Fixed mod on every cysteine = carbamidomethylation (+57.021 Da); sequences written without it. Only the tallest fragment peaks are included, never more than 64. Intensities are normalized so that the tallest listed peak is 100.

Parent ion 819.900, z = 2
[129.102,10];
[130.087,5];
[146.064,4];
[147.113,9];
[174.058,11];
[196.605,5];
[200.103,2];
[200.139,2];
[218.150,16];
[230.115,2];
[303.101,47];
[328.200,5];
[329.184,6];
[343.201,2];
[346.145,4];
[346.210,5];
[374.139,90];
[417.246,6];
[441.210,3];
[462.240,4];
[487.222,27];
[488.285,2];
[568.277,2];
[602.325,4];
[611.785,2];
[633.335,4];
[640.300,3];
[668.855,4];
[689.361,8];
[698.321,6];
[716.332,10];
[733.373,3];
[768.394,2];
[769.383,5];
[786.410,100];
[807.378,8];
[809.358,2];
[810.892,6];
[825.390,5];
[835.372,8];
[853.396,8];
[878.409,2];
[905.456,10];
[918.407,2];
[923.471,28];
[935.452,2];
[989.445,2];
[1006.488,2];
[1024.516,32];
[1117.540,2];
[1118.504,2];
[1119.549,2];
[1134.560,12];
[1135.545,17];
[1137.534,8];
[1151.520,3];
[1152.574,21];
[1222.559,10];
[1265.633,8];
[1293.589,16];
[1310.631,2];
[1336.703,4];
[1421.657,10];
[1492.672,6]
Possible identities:
* [+42.0106]-MEAIQTHPSNAAQAK, high, 99%
PTMs: acetylation on the N-terminus
Molecular formula: C68H111N21O24S
Theoretical neutral mass: 1637.7832 Da
Intensity explained: 92%
Bonds covered: 14 of 14
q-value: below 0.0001
From protein: TATA-box-binding protein (SMACR_03405, A0A8S8ZVG2)
Neutral mass: 1637.785 Da
Residues whose order the peaks leave open: none
Peak annotations: y(8) = 786.41, b(3) = 374.14, b(2) = 303.10, y(10) = 1024.52, y(9) = 923.47, b(4) = 487.22, y(11) = 1152.57, y(11)-NH3 = 1135.55, y(2) = 218.15, b(12) = 1293.59, y(11)-H2O = 1134.56, b(1) = 174.06, b(11) = 1222.56, b(13) = 1421.66, y(9)-H2O = 905.46, y(1)-H2O = 129.10, b(6) = 716.33, y(1) = 147.11, b(7) = 853.40, b(7)-H2O = 835.37, y(7) = 689.36, y(3)-NH3 = 329.18, y(4) = 417.25, parent-H2O(2+) = 810.89, b(14) = 1492.67, b(6)-H2O = 698.32, y(3) = 346.21, y(1)-NH3 = 130.09, y(8)-NH3 = 769.38, y(3)-H2O = 328.20, a(7) = 825.39, a(1) = 146.06, y(13) = 1336.70, y(12)(2+) = 633.34, y(9)(2+) = 462.24, y(13)(2+) = 668.86, y(6) = 602.33, a(3) = 346.15, b(10) = 1151.52, y(14)(2+) = 733.37, int. PSNAA = 441.21, y(11)-NH3(2+) = 568.28, y(2)-H2O = 200.14, b(11)(2+) = 611.79, int. IQT = 343.20, int. QT = 230.12, int. AQ = 200.10, y(8)-H2O = 768.39, y(5) = 488.29

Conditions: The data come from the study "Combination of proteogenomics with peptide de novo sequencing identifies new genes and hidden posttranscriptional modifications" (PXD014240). organism=Sordaria macrospora. Sample conditions: strain: R19027 (wild type); genotype: wild type; genome: PRJNA391581; material: mycelium; time: 7 days; medium: BMM liquid medium; method: trypsin digestion, pH 8. Proteins were cut into peptides with trypsin.